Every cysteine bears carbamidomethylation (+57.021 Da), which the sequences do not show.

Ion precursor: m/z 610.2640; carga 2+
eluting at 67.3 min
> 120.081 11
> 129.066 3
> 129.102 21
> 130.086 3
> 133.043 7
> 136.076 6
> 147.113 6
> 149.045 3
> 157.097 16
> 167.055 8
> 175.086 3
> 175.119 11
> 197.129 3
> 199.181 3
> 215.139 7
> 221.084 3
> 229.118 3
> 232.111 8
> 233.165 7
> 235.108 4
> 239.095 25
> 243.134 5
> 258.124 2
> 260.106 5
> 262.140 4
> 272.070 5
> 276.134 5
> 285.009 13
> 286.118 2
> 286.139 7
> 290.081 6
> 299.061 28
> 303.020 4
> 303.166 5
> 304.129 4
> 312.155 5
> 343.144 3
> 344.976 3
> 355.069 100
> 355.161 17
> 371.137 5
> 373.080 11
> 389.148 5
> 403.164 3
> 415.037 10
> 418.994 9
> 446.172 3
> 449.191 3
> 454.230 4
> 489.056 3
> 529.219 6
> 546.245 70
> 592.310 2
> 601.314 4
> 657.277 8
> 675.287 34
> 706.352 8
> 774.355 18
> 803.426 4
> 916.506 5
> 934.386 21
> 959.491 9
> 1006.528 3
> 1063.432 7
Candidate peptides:
1) (+43.01)-LECVEPNCR, probability 0.90
Modifications: carbamylation on the N-terminus | Formula: C47H78N16O18S2 | Cleavages seen: 7 of 8
Fragment ions: 175.119 = y1, 449.191 = y3, 546.245 = y4, 675.287 = y5, 774.355 = y6, 934.386 = y7, 1063.432 = y8, 157.097 = b1, 286.139 = b2, 446.172 = b3, 529.219 = y4-17, 657.277 = y5-18, 129.102 = a1, 371.137 = int(ECV-18), 389.148 = int(ECV), 133.043 = imm(C(cam))

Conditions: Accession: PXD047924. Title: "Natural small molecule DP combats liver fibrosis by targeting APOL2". Material from Homo sapiens was analysed. Conditions of this sample: strain: LX-2; material: hepatic stellate cells (live-cell labeling); comparison: 10 µM DP-PT probe versus no-probe control. The proteins underwent trypsin digestion. Fragment spectra were generated by HCD and measured on Q Exactive.